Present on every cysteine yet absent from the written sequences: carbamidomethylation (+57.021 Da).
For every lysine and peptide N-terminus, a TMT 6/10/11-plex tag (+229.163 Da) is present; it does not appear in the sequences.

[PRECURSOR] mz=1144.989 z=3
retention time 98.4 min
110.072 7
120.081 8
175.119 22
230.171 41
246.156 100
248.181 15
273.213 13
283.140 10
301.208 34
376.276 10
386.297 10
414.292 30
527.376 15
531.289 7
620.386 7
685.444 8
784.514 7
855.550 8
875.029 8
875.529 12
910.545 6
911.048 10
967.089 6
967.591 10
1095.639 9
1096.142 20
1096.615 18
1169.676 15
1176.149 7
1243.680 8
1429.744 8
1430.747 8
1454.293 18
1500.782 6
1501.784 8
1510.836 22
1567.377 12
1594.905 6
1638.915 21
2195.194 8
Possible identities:
* AILGTVAVERPALVEALAGEFPGQIAVGIDAR, probability 99%
Mods: only the fixed ones | Monoisotopic mass: 3431.9343 Da | Bonds covered: 16 of 31 | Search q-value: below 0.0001 | Protein match: 1-(5-phosphoribosyl)-5-[(5-phosphoribosylamino)methylideneamino] imidazole-4-carboxamide isomerase (hisA, Q8GJM0) | Residues: 100-131 | Protein's organism: Synechococcus elongatus | Observed mass: 3431.945 Da | Order not shown by the fragments: G4-T5, V8-R10, P11-E15, G19-E20, P22-V27, G28-D30
Peak identities:
110.072 7 none
120.081 8 immonium F
175.119 22 y(1)
230.171 41 whole tag
246.156 100 y(2)
248.181 15 none
273.213 13 a(1)
283.140 10 internal PGQ
301.208 34 b(1)
376.276 10 none
386.297 10 a(2)
414.292 30 b(2)
527.376 15 b(3)
531.289 7 y(5)
620.386 7 b(10)(2+)
685.444 8 b(5)
784.514 7 b(6)
855.550 8 b(7)
875.029 8 b(15)(2+)
875.529 12 b(15)(2+)+i
910.545 6 b(16)(2+)
911.048 10 b(16)(2+)+i
967.089 6 b(17)(2+)
967.591 10 b(17)(2+)+i
1095.639 9 b(20)(2+)
1096.142 20 b(20)(2+)+i
1096.615 18 y(11)
1169.676 15 none
1176.149 7 none
1243.680 8 y(12)
1429.744 8 y(14)
1430.747 8 y(14)+i
1454.293 18 none
1500.782 6 y(15)
1501.784 8 y(15)+i
1510.836 22 none
1567.377 12 none
1594.905 6 none
1638.915 21 none
2195.194 8 none

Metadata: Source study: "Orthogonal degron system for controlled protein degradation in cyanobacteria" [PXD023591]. The biological material was derived from Synechococcus elongatus PCC 7942 = FACHB-805. Experimental condition: strain: PCC 7942; method: TMT labelling, nanoLC-MS/MS Q Exactive HF-X, HCD DDA; mixed conditions: uninduced, 2 h induced, 4 h induced degron system (3 replicates each). The peptides come from proteins digested with trypsin.